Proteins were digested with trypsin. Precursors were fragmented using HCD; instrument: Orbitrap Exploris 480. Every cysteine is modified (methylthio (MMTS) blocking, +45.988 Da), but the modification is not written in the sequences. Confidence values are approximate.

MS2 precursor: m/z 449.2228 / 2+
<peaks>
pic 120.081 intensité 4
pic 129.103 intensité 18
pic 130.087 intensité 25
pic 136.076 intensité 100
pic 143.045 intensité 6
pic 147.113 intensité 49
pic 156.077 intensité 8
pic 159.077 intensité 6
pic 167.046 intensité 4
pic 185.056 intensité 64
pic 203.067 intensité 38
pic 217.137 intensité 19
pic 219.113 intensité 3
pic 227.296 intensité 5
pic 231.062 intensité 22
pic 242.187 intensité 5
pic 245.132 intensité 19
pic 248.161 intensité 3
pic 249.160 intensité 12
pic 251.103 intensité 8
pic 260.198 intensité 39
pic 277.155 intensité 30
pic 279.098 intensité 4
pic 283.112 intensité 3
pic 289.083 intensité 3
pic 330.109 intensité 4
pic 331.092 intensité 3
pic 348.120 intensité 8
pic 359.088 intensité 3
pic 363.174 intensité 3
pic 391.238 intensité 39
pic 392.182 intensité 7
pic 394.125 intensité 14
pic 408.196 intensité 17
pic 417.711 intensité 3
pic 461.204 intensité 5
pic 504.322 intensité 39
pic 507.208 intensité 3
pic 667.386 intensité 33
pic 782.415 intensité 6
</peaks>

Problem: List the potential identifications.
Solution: DDYLMIK
Posterior probability: 99%

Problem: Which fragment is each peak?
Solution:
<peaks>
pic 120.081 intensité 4 ?
pic 129.103 intensité 18 y1-H2O
pic 130.087 intensité 25 y1-NH3
pic 136.076 intensité 100 immonium Y
pic 143.045 intensité 6 ?
pic 147.113 intensité 49 y1
pic 156.077 intensité 8 ?
pic 159.077 intensité 6 ?
pic 167.046 intensité 4 ?
pic 185.056 intensité 64 ?
pic 203.067 intensité 38 a2
pic 217.137 intensité 19 int. LM-CO
pic 219.113 intensité 3 ?
pic 227.296 intensité 5 ?
pic 231.062 intensité 22 b2
pic 242.187 intensité 5 y2-H2O
pic 245.132 intensité 19 int. LM
pic 248.161 intensité 3 ?
pic 249.160 intensité 12 int. YL-CO
pic 251.103 intensité 8 int. DY-CO
pic 260.198 intensité 39 y2
pic 277.155 intensité 30 int. YL
pic 279.098 intensité 4 int. DY
pic 283.112 intensité 3 ?
pic 289.083 intensité 3 ?
pic 330.109 intensité 4 ?
pic 331.092 intensité 3 ?
pic 348.120 intensité 8 ?
pic 359.088 intensité 3 ?
pic 363.174 intensité 3 ?
pic 391.238 intensité 39 y3
pic 392.182 intensité 7 int. DYL
pic 394.125 intensité 14 b3
pic 408.196 intensité 17 int. YLM
pic 417.711 intensité 3 ?
pic 461.204 intensité 5 ?
pic 504.322 intensité 39 y4
pic 507.208 intensité 3 b4
pic 667.386 intensité 33 y5
pic 782.415 intensité 6 y6
</peaks>

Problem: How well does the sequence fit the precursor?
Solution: The calculated m/z comes out at 449.2230, for an error of -0.3 ppm.